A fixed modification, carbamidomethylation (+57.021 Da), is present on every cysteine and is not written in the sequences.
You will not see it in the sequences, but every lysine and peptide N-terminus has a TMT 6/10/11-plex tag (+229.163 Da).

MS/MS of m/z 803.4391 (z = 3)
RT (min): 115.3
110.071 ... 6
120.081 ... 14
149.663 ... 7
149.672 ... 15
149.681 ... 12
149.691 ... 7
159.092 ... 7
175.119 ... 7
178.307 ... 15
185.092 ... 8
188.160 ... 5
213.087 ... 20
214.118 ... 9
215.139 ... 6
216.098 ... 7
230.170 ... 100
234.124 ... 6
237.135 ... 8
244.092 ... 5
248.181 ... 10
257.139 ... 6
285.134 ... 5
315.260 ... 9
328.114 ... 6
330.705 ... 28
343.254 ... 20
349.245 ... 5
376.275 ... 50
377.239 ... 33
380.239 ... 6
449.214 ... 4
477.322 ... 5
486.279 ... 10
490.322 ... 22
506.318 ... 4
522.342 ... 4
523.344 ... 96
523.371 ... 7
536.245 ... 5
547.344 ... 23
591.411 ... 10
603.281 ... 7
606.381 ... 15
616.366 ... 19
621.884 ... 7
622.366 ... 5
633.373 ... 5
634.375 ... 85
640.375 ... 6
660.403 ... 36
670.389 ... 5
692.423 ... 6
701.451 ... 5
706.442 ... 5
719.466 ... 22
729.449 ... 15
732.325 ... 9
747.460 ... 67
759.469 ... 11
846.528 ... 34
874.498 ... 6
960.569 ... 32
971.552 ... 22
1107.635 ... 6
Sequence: FLGSIVNFSQDPDVHFK
Confidence in the match: 99%
PTMs: only the fixed ones
Monoisotopic mass: 2407.2942 Da
Precursor mass error: +0.5 ppm
Intensity explained: 80%
Precursor neutral mass: 2407.295 Da
Order not shown by the fragments: S9-D11
Peak assignments: intact tag (230.17); y2 (523.34); b4 (634.38); b5 (747.46); y1 (376.28); y3 (660.40); b6 (846.53); b1 (377.24); b7 (960.57); y3++ (330.71); b3 (547.34); a5 (719.47); b2 (490.32); y6 (971.55); internal-DP (213.09); b4-H2O (616.37); b5-H2O (729.45); a4 (606.38); immonium F (120.08); y4 (759.47); y6++ (486.28); internal-VN (214.12); internal-DP-CO (185.09); internal-VH (237.14); internal-SQ (216.10); immonium H (110.07); internal-HF-CO (257.14); internal-DPD (328.11); b8 (1107.64); y5 (874.50); y4++ (380.24); a1 (349.25); internal-HF (285.13); internal-QD (244.09); internal-PDVH (449.21); y2-NH3 (506.32)

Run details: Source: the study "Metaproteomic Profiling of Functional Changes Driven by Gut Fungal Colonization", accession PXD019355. The sample material stems from Mus musculus. Jejunal tissue lysed by bead-beating, trypsin digested, TMT 6-plex labelled, C18 nanoLC 120 min gradient, Orbitrap Fusion Lumos with MS2 and MS3 (SPS) acquisition. Sample conditions: material: jejunal tissue. Peptides were produced with trypsin as the protease. Peptides were fragmented with HCD and the spectra were recorded on Orbitrap Fusion Lumos.